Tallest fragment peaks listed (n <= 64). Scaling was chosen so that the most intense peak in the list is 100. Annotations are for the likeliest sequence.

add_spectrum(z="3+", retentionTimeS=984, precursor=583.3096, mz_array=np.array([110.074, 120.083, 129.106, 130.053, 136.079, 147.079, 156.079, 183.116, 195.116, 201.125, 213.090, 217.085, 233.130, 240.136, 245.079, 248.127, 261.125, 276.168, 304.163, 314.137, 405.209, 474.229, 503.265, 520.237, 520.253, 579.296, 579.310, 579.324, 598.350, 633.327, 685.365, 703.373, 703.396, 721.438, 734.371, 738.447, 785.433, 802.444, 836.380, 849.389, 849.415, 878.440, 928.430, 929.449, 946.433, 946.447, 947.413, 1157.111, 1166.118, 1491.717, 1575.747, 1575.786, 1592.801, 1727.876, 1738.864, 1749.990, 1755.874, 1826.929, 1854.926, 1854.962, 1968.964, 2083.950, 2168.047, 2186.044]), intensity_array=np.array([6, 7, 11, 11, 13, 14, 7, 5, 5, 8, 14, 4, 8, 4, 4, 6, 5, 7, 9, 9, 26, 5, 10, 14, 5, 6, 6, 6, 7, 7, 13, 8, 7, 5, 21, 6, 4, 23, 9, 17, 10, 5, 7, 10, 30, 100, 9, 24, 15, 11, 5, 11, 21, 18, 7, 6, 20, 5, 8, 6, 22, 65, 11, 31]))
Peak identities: 276.168 y(2)+ | 405.209 y(3)+ | 520.237 y(4)+ | 633.327 y(5)+ | 734.371 y(6)+ | 849.389 y(7)+ | 946.447 y(8)+ | 195.116 b(3)++ | 503.265 b(4)+ | 703.373 b(6)+ | 802.444 b(7)+ | 928.430 y(8)-H2O+ | 598.350 b(5)-H2O+ | 685.365 b(6)-H2O+ | 738.447 b(7)-CH4SO+ | 785.433 b(7)-NH3+ | 314.137 int PDT
Likeliest peptide: KM[Oxidation]INLSVPDTIDERT - very likely, 90%
Elemental formula: C73H126N20O27S
Monoisotopic mass: 1746.8822 Da
Intensity explained: 34%
Backbone bonds with an ion: 10 of 14
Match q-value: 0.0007
Protein: Plastin-2 (LCP1, P13796)
Protein positions: 165-179
Species: Homo sapiens
Observed mass: 1746.907 Da
Stretches of unproven order: K1-I3, L5-S6, R14-T15

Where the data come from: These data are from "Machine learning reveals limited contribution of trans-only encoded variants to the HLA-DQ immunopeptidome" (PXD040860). The specimen is from Homo sapiens. Recorded for this sample: run type: fraction series; strain: IHW09084; material: HLA-homozygous B lymphoblastoid cells; medium: RPMI with 15% fetal bovine serum and sodium pyruvate; extract: HLA-DQ-bound peptides (SPVL3 antibody affinity eluate); fraction: RP-HPLC fraction 21. Digestion: none; peptides measured without protease treatment. Measurements were performed with TripleTOF 5600 as the instrument.